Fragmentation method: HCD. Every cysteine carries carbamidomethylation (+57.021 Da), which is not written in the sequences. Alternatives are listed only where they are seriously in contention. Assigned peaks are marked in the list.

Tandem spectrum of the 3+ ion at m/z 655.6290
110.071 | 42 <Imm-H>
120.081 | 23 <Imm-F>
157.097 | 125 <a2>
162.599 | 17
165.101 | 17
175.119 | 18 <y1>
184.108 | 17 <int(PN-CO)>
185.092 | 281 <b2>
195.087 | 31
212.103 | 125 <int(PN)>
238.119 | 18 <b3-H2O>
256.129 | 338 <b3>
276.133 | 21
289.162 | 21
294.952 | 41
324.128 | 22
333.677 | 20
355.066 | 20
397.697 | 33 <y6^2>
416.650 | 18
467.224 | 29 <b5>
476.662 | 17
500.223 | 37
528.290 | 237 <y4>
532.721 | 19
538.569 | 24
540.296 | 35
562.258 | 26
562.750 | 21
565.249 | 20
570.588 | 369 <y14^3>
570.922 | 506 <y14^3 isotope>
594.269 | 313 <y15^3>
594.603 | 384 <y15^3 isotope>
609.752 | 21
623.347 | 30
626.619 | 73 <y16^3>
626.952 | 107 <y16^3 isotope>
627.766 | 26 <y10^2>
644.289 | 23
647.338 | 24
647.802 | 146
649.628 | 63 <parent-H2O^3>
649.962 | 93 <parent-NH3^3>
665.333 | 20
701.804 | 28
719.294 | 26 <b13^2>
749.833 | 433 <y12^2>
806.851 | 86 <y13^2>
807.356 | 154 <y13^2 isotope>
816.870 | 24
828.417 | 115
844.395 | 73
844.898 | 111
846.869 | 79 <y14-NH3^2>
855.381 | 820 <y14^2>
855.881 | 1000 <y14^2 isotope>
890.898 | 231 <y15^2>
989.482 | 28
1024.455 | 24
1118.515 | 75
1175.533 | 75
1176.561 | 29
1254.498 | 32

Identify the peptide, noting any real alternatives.
SPAPNPFSEEDEHPQQR
Estimated probability: 0.99
Could also be: none found